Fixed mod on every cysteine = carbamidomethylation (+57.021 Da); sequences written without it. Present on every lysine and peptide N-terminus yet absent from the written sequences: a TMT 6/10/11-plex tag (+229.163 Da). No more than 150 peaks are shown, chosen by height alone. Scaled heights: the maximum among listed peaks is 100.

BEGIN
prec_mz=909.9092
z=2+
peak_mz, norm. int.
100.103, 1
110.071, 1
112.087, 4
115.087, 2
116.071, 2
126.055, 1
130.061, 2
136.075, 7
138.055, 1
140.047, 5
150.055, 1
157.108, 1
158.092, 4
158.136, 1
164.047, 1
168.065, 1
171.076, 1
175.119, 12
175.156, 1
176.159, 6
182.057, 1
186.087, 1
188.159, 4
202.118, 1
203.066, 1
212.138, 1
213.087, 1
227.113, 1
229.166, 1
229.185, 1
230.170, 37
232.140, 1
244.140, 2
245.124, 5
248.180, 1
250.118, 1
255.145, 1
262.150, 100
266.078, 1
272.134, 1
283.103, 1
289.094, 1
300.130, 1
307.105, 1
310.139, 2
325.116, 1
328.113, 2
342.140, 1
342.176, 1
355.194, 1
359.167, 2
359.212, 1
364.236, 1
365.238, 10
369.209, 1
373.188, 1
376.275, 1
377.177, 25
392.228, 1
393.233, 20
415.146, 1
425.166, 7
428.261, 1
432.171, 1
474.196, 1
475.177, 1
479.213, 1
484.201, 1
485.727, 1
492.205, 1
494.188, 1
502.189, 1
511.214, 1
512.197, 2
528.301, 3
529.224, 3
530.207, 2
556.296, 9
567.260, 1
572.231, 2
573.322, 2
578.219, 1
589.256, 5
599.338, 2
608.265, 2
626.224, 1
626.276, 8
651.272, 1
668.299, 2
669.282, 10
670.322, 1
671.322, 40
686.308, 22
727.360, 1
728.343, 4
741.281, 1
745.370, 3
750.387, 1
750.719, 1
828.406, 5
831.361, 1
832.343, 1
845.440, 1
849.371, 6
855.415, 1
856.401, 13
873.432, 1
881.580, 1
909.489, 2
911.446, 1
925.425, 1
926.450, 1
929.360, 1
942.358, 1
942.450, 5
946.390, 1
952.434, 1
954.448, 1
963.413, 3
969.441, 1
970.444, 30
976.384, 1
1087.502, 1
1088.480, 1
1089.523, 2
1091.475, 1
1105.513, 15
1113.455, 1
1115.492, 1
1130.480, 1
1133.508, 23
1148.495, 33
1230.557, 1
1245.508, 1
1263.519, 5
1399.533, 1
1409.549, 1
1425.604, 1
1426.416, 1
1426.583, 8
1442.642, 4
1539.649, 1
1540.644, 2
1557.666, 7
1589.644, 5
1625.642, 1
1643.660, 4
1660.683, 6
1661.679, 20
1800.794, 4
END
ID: YYDGQNYPPDDSR [0.99]
Modifications: only the fixed ones; Error: -1.2 ppm; Backbone bonds with an ion: 12 of 12; Protein's organism: Nematostella vectensis; Neutral mass: 1817.804 Da; Residues the ladder does not order: none
Ions assigned: 175.119 -> y1; 262.150 -> y2; 377.177 -> y3; 492.205 -> y4; 589.256 -> y5; 686.308 -> y6; 849.371 -> y7; 963.413 -> y8; 1091.475 -> y9; 1148.495 -> y10; 1263.519 -> y11; 1426.583 -> y12; 393.233 -> b1; 556.296 -> b2; 671.322 -> b3; 728.343 -> b4; 856.401 -> b5; 970.444 -> b6; 1133.508 -> b7; 1230.557 -> b8; 1442.642 -> b10; 1557.666 -> b11; 157.108 -> y1-H2O; 158.092 -> y1-NH3; 244.140 -> y2-H2O; 245.124 -> y2-NH3; 359.167 -> y3-H2O; 474.196 -> y4-H2O; 475.177 -> y4-NH3; 572.231 -> y5-NH3; 668.299 -> y6-H2O; 669.282 -> y6-NH3; 831.361 -> y7-H2O; 832.343 -> y7-NH3; 946.390 -> y8-NH3; 1130.480 -> y10-H2O; 1245.508 -> y11-H2O; 1409.549 -> y12-NH3; 952.434 -> b6-H2O; 1115.492 -> b7-H2O; 1425.604 -> b10-NH3; 1539.649 -> b11-H2O; 1540.644 -> b11-NH3; 365.238 -> a1; 528.301 -> a2; 828.406 -> a5; 942.450 -> a6; 1105.513 -> a7; 186.087 -> internal GQ; 203.066 -> internal DS; 213.087 -> internal PD; 300.130 -> internal GQN; 310.139 -> internal PPD; 328.113 -> internal PDD; 415.146 -> internal PDDS; 425.166 -> internal PPDD; 512.197 -> internal PPDDS; 112.087 -> immonium R-NH3; 136.075 -> immonium Y; 230.170 -> tag ion

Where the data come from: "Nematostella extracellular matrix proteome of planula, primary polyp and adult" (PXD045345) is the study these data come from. This sample is of Nematostella vectensis origin. Sample conditions: material: decellularized mesoglea (extracellular matrix). Protease used: trypsin. The data come from Q Exactive.